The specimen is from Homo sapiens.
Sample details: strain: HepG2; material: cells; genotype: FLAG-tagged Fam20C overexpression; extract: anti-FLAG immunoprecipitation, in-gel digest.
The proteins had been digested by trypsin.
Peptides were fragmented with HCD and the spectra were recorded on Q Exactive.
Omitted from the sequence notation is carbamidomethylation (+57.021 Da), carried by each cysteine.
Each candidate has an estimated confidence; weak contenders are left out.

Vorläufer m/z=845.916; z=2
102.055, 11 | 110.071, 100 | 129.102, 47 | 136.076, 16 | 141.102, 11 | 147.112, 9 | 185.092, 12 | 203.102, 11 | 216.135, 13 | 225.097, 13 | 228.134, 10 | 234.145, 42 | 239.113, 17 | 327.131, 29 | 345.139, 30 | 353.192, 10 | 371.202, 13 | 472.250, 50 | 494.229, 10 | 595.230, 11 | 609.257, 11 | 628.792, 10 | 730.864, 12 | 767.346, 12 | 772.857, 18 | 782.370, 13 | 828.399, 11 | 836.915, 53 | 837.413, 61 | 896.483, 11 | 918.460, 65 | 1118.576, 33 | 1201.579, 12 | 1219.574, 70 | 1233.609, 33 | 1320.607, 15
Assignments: y1 +K 147.112, y2 +S 234.145, y3 +H 371.202, y4 +T 472.250, y5 +D[Cation:Na] 609.257, y8 +PLV 918.460, y10 +SL 1118.576, y11 +D 1233.609, y13^2 +NL 730.864, b3 +ETN 345.139, b11 1219.574, b12 +T 1320.607, b14^2 +HS 772.857, y1-18 129.102, y2-18 216.135, y3-18 353.192, b3-18 327.131, b11-18 1201.579, a1 102.055, a2 203.102, p-18^2 836.915, p-17^2 837.413, internal HS 225.097, internal NL 228.134, internal TH 239.113, imm H 110.071
Leading candidate: ETNLDSLPLVDTHSK and a sodium ion in place of a proton (+21.982 Da), position not fixed by the fragments (90%)
Source protein: Vimentin (VIM, P08670)
Residues: 425-439
Taxon: Homo sapiens
Neutral mass: 1689.817 Da